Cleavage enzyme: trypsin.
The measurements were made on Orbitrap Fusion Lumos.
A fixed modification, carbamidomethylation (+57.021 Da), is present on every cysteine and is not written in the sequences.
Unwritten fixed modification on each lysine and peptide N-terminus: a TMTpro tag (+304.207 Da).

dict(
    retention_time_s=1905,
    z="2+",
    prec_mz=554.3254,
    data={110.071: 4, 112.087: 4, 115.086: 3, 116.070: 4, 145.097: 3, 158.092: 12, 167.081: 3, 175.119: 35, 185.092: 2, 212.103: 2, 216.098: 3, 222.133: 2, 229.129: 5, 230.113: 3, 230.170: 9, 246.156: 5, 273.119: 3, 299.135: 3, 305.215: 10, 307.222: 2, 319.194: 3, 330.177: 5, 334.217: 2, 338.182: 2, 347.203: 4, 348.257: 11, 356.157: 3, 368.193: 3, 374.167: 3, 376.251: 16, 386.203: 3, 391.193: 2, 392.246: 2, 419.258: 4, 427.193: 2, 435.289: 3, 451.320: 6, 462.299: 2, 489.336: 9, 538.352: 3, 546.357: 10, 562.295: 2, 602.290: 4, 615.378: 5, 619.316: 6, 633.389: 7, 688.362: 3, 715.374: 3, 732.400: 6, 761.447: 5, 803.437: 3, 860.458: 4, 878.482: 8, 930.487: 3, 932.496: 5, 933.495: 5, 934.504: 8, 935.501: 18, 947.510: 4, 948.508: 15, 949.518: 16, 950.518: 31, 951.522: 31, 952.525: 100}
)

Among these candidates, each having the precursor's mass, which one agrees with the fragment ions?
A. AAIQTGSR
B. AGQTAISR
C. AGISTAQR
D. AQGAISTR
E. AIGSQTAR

Choose E, AIGSQTAR. Ion types: b and y; matched: 3 for A, 3 for B, 6 for C, 3 for D and 11 for E.

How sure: 0.99
Assigned peaks: 175.12 y1 | 376.25 b1 | 158.09 y1-NH3 | 348.26 a1 | 546.36 b3 | 305.22 whole tag | 489.34 b2 | 633.39 b4 | 732.40 y7 | 619.32 y6 | 246.16 y2 | 761.45 b5 | 229.13 y2-NH3 | 615.38 b4-H2O | 330.18 y3-NH3 | 347.20 y3 | 602.29 y6-NH3 | 112.09 immonium R-NH3 | 715.37 y7-NH3 | 386.20 IGSQ internal | 273.12 GSQ internal | 374.17 GSQT internal | 562.30 y5